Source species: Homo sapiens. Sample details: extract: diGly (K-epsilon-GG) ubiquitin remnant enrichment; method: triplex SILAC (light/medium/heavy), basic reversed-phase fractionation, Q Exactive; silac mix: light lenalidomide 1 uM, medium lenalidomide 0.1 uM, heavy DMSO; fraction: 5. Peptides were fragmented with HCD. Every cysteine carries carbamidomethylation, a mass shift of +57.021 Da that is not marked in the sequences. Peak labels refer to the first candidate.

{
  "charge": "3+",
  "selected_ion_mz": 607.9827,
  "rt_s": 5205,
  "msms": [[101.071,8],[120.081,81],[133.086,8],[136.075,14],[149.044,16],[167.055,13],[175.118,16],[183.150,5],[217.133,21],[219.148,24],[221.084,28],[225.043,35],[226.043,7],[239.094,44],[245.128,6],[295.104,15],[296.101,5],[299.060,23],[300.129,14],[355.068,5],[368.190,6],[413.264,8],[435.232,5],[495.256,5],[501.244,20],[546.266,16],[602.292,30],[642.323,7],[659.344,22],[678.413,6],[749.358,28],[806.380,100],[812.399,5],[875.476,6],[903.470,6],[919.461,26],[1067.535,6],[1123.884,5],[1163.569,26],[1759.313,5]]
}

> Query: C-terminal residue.
Arginine, i.e. R.

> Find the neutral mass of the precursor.
That works out to 1820.926 Da: (m/z − 1.00728) × 3.

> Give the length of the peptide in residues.
15 amino acid residues.

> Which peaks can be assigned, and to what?
175.118 = y_1, 501.244 = y_3, 602.292 = y_4, 749.358 = y_5, 806.380 = y_6, 919.461 = y_7, 1163.569 = y_9, 546.266 = b_5, 659.344 = b_6, 903.470 = b_8, 642.323 = b_6-NH3, 219.148 = a_2, 875.476 = a_8, 217.133 = internal PF-CO, 245.128 = internal PF, 300.129 = internal GNQ, 101.071 = Q immonium, 120.081 = F immonium, 136.075 = Y immonium

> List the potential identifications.
FVGNQLPFIGFTYYR 0.99

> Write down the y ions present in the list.
y1, y3, y4, y5, y6, y7 and y9.

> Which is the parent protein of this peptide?
Rho-associated protein kinase 2 (ROCK2, O75116), residues 403 to 417.

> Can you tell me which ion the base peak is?
Ion: y_6. m/z: 806.380. Corresponds to the last 6 residues (GFTYYR), charge 1+.

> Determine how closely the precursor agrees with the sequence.
Since the calculated m/z is 607.9823, the error works out to +0.7 ppm.